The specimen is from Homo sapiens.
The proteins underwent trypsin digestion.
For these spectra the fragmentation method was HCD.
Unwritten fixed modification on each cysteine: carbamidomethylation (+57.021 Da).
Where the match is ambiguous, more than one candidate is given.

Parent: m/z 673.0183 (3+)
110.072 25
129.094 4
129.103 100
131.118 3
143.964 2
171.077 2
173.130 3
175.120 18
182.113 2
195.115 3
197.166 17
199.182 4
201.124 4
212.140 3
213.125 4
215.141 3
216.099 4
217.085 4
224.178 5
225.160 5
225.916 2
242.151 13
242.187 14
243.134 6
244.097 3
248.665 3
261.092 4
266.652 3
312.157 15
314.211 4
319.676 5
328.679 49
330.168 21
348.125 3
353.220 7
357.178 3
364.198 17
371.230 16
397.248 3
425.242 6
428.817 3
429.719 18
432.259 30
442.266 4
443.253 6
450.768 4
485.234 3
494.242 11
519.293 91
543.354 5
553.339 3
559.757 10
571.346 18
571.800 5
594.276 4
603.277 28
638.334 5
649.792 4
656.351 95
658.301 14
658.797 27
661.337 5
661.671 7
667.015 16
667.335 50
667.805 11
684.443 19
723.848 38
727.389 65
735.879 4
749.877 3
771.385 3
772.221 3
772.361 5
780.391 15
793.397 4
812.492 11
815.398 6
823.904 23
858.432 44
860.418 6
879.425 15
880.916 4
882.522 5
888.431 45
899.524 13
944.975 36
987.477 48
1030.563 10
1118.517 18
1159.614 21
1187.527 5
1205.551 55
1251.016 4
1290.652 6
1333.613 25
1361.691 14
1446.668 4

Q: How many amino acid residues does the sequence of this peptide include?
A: 18 amino acid residues.

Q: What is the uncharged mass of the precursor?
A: The expression (m/z − 1.00728) × 3 evaluates to 2016.033 Da.

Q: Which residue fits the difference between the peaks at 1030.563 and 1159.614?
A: Gap: 129.051 | Match: glutamate (E) | Residue mass: 129.043

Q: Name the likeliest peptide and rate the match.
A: KLESLLQSMEMAHSGSLR
Estimated probability: 99%

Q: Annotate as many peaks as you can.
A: 175.12 [y1 +R], 432.26 [y4 +GSL], 519.29 [y5 +S], 656.35 [y6 +H], 328.68 [y6++], 727.39 [y7 +A], 364.20 [y7++], 858.43 [y8 +M], 429.72 [y8++], 987.48 [y9 +E], 494.24 [y9++], 1118.52 [y10 +M], 559.76 [y10++], 1205.55 [y11 +S], 603.28 [y11++], 1333.61 [y12 +Q], 723.85 [y13++ +L], 780.39 [y14++ +L], 823.90 [y15++ +S], 888.43 [y16++ +E], 944.98 [y17++ +L], 242.19 [b2 +KL], 371.23 [b3 +E], 571.35 [b5 +SL], 812.49 [b7 +LQ], 899.52 [b8 +S], 1030.56 [b9 +M], 1159.61 [b10 +E], 1290.65 [b11 +M], 1361.69 [b12 +A], 749.88 [b13++ +H], 793.40 [b14++ +S], 638.33 [y6-H2O], 319.68 [y6-H2O++], 485.23 [y9-H2O++], 1187.53 [y11-H2O], 594.28 [y11-H2O++], 658.30 [y12-H2O++], 658.80 [y12-NH3++], 771.39 [y14-H2O++], 815.40 [y15-NH3++], 879.43 [y16-H2O++], 224.18 [b2-H2O], 225.16 [b2-NH3], 353.22 [b3-H2O], 553.34 [b5-H2O], 571.80 [b10-NH3++], 543.35 [a5], 667.02 [precursor-H2O+++], 667.34 [precursor-NH3+++], 173.13 [int. SL-CO], 201.12 [int. SL], 215.14 [int. LE-CO], 216.10 [int. QS], 217.09 [int. ES], 242.15 [int. LQ], 243.13 [int. LE], 261.09 [int. ME], 312.16 [int. LES-H2O], 314.21 [int. SLL], 330.17 [int. LES], 348.13 [int. SME], 442.27 [int. SLLQ], 443.25 [int. LESL], 110.07 [Imm-H]